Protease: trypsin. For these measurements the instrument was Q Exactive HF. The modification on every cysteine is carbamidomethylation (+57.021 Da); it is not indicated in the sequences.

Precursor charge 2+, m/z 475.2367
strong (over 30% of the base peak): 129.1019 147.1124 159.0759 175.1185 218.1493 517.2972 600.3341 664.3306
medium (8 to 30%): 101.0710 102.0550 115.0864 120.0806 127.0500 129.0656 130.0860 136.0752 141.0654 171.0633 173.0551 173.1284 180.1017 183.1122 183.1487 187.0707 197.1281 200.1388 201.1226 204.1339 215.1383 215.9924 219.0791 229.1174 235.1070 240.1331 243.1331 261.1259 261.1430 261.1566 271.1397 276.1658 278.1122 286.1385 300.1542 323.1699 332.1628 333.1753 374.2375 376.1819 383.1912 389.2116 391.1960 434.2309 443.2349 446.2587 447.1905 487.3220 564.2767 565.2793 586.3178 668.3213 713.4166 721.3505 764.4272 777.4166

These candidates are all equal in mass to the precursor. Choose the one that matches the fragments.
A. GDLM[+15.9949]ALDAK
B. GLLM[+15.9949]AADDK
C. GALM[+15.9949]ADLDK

GDLM[+15.9949]ALDAK (A).

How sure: very high, 99%
Matched peaks:
y1 +K	147.1124
y2 +A	218.1493
y3 +D	333.1753
y4 +L	446.2587
y5 +A	517.2972
y6 +M[+15.9949]	664.3306
y7 +L	777.4166
y7^2+	389.2116
b2 +GD	173.0551
b3 +L	286.1385
y1-18	129.1019
y1-17	130.0860
y2-18	200.1388
y2-17	201.1226
y6-64	600.3341
y7-64	713.4166
b7-64	668.3213
precursor-64^2+	443.2349
internal ALD	300.1542
internal LM[+15.9949]A	332.1628
internal DLM[+15.9949]A	447.1905